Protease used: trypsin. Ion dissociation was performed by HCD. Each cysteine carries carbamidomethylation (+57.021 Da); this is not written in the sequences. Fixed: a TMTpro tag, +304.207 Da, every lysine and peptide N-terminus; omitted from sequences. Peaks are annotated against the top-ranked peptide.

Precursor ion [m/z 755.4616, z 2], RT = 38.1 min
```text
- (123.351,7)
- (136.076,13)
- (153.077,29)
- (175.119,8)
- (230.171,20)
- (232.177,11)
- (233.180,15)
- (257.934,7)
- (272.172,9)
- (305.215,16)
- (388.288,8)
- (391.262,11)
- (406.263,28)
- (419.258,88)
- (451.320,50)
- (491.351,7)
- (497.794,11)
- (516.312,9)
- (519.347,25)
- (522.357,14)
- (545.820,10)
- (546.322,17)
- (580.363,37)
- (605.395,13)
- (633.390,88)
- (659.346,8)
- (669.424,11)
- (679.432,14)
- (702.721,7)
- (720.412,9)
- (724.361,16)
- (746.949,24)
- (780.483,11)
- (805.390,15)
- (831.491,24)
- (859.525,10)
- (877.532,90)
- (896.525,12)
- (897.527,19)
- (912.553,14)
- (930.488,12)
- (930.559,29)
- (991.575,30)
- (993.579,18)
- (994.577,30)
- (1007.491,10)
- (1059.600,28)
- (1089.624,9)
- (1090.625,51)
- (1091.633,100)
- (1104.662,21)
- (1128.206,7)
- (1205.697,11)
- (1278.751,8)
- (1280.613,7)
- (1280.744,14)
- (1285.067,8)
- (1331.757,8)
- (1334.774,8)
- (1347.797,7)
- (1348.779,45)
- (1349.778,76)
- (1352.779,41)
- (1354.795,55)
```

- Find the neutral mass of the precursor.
  Applying (m/z − 1.00728) × 2 yields 1508.909 Da.

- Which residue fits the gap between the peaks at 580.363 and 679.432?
  Measured gap 99.069 versus residue mass 99.068: a match to valine (V).

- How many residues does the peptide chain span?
  It contains 8 residues.

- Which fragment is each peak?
  - 451.320: y1+ +K
- 580.363: y2+ +E
- 679.432: y3+ +V
- 780.483: y4+ +T
- 877.532: y5+ +P
- 991.575: y6+ +N
- 1104.662: y7+ +L
- 406.263: b1+ +T
- 519.347: b2+ +L
- 633.390: b3+ +N
- 831.491: b5+ +PT
- 930.559: b6+ +V
- 1059.600: b7+ +E
- 859.525: y5-H2O+
- 912.553: b6-H2O+
- 491.351: a2+
- 605.395: a3+
- 746.949: prec-NH3++
- 305.215: whole tag

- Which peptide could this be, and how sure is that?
  TLNPTVEK 0.99

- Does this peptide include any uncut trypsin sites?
  No, none.

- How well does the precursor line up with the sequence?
  m/z (calc) = 755.4602; error = +1.8 ppm.

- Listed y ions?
  y1, y2, y3, y4, y5, y6 and y7.

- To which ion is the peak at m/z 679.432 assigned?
  It is y3+ at m/z 679.432: the last 3 residues (VEK), charge 1+.